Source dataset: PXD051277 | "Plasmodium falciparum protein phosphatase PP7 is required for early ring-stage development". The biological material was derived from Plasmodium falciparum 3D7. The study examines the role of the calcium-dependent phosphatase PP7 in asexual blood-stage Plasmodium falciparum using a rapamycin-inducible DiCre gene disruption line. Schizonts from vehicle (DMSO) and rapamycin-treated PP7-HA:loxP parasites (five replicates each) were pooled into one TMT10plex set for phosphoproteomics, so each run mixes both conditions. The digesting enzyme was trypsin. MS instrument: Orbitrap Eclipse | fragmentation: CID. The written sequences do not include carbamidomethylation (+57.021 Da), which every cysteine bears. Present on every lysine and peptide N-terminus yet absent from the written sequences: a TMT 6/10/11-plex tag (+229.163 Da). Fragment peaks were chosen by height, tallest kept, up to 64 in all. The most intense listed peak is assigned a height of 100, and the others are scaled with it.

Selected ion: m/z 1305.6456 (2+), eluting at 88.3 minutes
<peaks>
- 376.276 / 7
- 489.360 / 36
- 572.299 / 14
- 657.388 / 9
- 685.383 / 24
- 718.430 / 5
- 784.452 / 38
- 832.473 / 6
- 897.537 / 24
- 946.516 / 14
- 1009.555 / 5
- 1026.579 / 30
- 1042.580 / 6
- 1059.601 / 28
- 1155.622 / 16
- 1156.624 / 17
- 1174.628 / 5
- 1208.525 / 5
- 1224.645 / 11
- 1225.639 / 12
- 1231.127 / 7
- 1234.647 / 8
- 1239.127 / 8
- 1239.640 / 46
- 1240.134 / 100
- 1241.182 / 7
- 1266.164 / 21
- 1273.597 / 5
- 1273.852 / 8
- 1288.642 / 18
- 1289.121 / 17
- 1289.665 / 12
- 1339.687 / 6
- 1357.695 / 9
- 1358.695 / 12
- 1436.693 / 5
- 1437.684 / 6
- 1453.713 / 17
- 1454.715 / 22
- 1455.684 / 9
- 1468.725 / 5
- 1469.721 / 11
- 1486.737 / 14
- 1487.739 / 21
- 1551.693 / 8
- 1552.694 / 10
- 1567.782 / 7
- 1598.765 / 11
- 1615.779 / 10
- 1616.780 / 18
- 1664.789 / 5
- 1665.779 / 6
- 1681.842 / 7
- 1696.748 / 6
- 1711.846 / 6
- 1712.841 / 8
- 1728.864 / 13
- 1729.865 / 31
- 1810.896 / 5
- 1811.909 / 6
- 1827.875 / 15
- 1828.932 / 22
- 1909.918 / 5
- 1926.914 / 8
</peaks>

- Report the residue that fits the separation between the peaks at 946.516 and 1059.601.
  The interval measures 113.085 and matches leucine or isoleucine (L/I), residue mass 113.084.

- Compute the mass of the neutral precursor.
  2609.277 Da [(m/z − 1.00728) × 2].

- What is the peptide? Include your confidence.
  1. NNNIVLEES[+79.9663]NDINNNDIK	0.99

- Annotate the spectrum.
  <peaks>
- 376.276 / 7 y1
- 489.360 / 36 y2
- 572.299 / 14 b3
- 657.388 / 9 a4
- 685.383 / 24 b4
- 718.430 / 5 y4
- 784.452 / 38 b5
- 832.473 / 6 y5
- 897.537 / 24 b6
- 946.516 / 14 y6
- 1009.555 / 5 b7-NH3
- 1026.579 / 30 b7
- 1042.580 / 6 y7-NH3
- 1059.601 / 28 y7
- 1155.622 / 16 b8
- 1156.624 / 17 y8-H2O
- 1174.628 / 5 y8
- 1208.525 / 5 ?
- 1224.645 / 11 b9-H3PO4
- 1225.639 / 12 b9-H3PO4 iso1
- 1231.127 / 7 ?
- 1234.647 / 8 ?
- 1239.127 / 8 ?
- 1239.640 / 46 ?
- 1240.134 / 100 ?
- 1241.182 / 7 ?
- 1266.164 / 21 ?
- 1273.597 / 5 ?
- 1273.852 / 8 ?
- 1288.642 / 18 ?
- 1289.121 / 17 ?
- 1289.665 / 12 ?
- 1339.687 / 6 ?
- 1357.695 / 9 y10-H3PO4
- 1358.695 / 12 y10-H3PO4 iso1
- 1436.693 / 5 ?
- 1437.684 / 6 ?
- 1453.713 / 17 b11-H3PO4
- 1454.715 / 22 b11-H3PO4 iso1
- 1455.684 / 9 ?
- 1468.725 / 5 ?
- 1469.721 / 11 ?
- 1486.737 / 14 y11-H3PO4
- 1487.739 / 21 y11-H3PO4 iso1
- 1551.693 / 8 b11
- 1552.694 / 10 b11 iso1
- 1567.782 / 7 ?
- 1598.765 / 11 ?
- 1615.779 / 10 y12-H3PO4
- 1616.780 / 18 y12-H3PO4 iso1
- 1664.789 / 5 ?
- 1665.779 / 6 ?
- 1681.842 / 7 ?
- 1696.748 / 6 ?
- 1711.846 / 6 ?
- 1712.841 / 8 ?
- 1728.864 / 13 y13-H3PO4
- 1729.865 / 31 ?
- 1810.896 / 5 ?
- 1811.909 / 6 ?
- 1827.875 / 15 ?
- 1828.932 / 22 ?
- 1909.918 / 5 ?
- 1926.914 / 8 ?
</peaks>

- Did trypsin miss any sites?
  No.